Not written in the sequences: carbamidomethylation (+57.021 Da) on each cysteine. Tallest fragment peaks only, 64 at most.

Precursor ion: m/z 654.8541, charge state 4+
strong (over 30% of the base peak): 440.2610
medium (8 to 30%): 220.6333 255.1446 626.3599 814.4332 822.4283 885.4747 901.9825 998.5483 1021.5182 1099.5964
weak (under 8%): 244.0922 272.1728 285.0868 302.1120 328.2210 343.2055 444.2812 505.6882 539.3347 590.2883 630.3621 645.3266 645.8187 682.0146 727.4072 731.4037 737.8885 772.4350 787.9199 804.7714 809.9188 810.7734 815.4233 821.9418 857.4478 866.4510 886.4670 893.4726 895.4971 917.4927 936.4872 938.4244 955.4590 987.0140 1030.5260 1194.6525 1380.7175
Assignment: WDASRPELVAALAHTLASTSVPAPR (0.99)
Modifications: none
Calculated monoisotopic mass: 2615.3820 Da
Mass error: +2.0 ppm
Intensity explained: 74%
Bonds covered: 14 of 24
From protein: Two-component system response regulator (RAM_03910, A0A9R0NRF7)
Precursor neutral mass: 2615.387 Da
Matched peaks:
y4++ 220.6333
y2-NH3 255.1446
y2 272.1728
b2 302.1120
y3 343.2055
y4 440.2610
y5 539.3347
b11-NH3++ 590.2883
y6 626.3599
y7 727.4072
y23+++ 772.4350
b15++ 809.9188
y24+++ 810.7734
y8 814.4332
b16-H2O++ 857.4478
b16++ 866.4510
y9 885.4747
b17-NH3++ 893.4726
b17++ 901.9825
b18-H2O++ 936.4872
b8-NH3 938.4244
b8 955.4590
b19-H2O++ 987.0140
y10 998.5483
b20-H2O++ 1030.5260
y11 1099.5964
b13 1380.7175

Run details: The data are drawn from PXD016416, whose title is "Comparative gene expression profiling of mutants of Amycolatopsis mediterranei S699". Sample organism: Amycolatopsis mediterranei S699. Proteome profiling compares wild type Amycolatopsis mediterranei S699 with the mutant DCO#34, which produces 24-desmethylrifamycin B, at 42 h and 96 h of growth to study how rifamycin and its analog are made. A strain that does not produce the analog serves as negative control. Peptides were produced with trypsin as the protease. Source instrument: Q Exactive.